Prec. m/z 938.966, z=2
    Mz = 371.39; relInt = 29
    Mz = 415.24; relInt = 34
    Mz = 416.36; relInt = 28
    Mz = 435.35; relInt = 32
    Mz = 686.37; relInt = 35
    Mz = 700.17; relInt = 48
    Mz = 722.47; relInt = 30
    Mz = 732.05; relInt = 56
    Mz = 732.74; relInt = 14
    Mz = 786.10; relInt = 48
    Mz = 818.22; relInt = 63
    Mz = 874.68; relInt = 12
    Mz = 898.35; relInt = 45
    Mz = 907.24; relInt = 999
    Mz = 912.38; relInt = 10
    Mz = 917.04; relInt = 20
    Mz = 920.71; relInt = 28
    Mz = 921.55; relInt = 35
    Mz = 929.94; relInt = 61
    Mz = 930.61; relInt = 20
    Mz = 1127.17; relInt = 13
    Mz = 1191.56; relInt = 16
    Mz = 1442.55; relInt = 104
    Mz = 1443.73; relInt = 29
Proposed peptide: LEGDRDATLGWIDIM(+15.99)R
Reliability: 90%
Runners-up: none
Chemical formula: C80H129N23O27S
Explained intensity: 23%
Cleavages seen: 4 of 15
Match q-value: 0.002
Order not shown by the fragments: L1-E2, G3-D4, R5-D6, A7-D13, I14-R16
Marked peaks: b4+ (415.24) | y3+ (435.35) | b6+ (686.37) | y12++ (732.05) | y14++ (818.22) | p-H2O++ (929.94) | b13+ (1442.55) | b13+ iso1 (1443.73)

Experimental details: Species in the dataset: Bathymodiolus thermophilus and Bathymodiolus azoricus. The sample: material: gill tissue. Proteolytic enzyme: trypsin. The fragment scans are low resolution (about ±0.5 m/z).